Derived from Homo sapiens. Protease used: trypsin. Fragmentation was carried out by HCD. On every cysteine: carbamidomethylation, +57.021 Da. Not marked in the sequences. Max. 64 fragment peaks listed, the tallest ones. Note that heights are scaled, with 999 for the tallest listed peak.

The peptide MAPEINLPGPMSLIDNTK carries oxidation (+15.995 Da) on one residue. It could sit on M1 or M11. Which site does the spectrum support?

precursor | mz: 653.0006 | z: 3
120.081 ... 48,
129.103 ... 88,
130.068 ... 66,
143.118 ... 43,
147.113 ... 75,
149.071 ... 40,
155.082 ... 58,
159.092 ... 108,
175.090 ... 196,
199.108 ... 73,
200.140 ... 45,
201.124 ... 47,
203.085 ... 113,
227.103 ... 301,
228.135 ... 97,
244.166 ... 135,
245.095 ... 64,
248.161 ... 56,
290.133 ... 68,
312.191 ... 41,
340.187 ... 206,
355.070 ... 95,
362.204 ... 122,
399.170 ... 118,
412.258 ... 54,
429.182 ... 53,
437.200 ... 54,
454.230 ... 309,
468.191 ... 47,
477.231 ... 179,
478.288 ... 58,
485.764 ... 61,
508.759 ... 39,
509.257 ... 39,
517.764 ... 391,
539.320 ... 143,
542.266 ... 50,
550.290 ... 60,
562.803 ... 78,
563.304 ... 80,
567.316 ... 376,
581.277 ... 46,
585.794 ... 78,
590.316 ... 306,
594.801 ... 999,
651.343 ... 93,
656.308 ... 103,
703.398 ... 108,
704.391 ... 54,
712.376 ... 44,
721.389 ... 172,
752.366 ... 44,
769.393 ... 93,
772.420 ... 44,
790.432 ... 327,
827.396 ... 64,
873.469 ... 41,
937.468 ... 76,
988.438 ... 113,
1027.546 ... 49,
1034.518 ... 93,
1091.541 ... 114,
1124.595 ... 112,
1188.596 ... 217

The ions y9 2+ at 517.764, y11 2+ at 594.801 and y11 at 1188.596 fit M11 and not M1. The modification is placed on M11, which gives MAPEINLPGPM(ox)SLIDNTK.

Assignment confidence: near certain, 99%
Annotation: 129.10 y1-H2O | 147.11 y1 | 155.08 int PG | 175.09 a2 | 199.11 int PE-CO | 200.14 int IN-CO | 201.12 int SL | 203.09 b2 | 227.10 int PE | 228.14 int IN | 245.10 int PM(ox) | 248.16 y2 | 340.19 int PEI | 362.20 y3 | 399.17 int PGPM(ox) | 429.18 b4 | 454.23 int PEIN | 477.23 y4 | 485.76 y9-CH4SO 2+ | 508.76 y9-H2O 2+ | 509.26 y9-H2O 2+ iso1 | 517.76 y9 2+ | 542.27 b5 | 562.80 y11-CH4SO 2+ | 563.30 y11-CH4SO 2+ iso1 | 567.32 int PEINL | 585.79 y11-H2O 2+ | 590.32 y5 | 594.80 y11 2+ | 651.34 y12 2+ | 656.31 b6 | 703.40 y6 | 752.37 b7-NH3 | 769.39 b7 | 772.42 y7-H2O | 790.43 y7 | 873.47 y8-CH4SO | 937.47 y8 | 1027.55 y10-CH4SO | 1034.52 y9 | 1091.54 y10 | 1124.60 y11-CH4SO | 1188.60 y11